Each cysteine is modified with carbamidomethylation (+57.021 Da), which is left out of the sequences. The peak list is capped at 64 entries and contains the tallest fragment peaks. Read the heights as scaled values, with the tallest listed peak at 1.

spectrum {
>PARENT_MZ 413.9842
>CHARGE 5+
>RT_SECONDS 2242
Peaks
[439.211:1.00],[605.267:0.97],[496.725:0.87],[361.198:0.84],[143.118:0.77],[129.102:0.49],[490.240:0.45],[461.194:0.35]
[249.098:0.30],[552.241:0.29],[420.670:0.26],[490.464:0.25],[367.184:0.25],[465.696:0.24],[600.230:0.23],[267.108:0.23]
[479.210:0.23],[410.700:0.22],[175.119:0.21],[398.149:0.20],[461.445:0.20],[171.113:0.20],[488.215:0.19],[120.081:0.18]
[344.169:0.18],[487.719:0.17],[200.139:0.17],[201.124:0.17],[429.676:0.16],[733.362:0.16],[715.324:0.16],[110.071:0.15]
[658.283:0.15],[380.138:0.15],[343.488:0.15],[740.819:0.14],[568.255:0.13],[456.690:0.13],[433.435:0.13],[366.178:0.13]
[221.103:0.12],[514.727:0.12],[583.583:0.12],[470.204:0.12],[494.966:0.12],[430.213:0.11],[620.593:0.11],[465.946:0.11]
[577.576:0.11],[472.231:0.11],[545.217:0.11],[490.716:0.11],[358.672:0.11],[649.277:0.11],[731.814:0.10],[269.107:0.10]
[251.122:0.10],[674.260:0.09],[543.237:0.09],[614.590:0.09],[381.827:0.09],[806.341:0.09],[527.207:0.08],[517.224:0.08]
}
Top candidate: AVEHMFETEDGSKDEWR
ID confidence: very strong, 99%
Alternatives: none
Modified residues: none | Molecular formula: C88H128N24O32S | Error: -0.0 ppm | Matched intensity: 63% | Taxon: Homo sapiens | Neutral mass: 2064.885 Da | Residues the ladder does not order: A1-V2, E3-M5, E7-E9
Peak assignments: 110.071 = imm(H); 120.081 = imm(F); 143.118 = a2; 171.113 = b2; 175.119 = y1; 249.098 = internal EH-H2O; 267.108 = internal EH; 269.107 = internal HM; 344.169 = y2-NH3; 358.672 = y5-NH3++; 361.198 = y2; 366.178 = internal VEH; 367.184 = y5++; 380.138 = internal EHM-H2O; 398.149 = internal EHM; 410.700 = y6++; 439.211 = y7++; 472.231 = y3-H2O; 487.719 = y8-H2O++; 488.215 = y8-NH3++; 490.240 = y3; 496.725 = y8++; 545.217 = internal EHMF; 552.241 = y9-H2O++; 568.255 = b5; 605.267 = y4; 715.324 = b6; 733.362 = y5; 740.819 = y12-H2O++; 806.341 = y13-H2O++

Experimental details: The specimen is from Homo sapiens. The digest was prepared with trypsin. Fragmentation technique: HCD.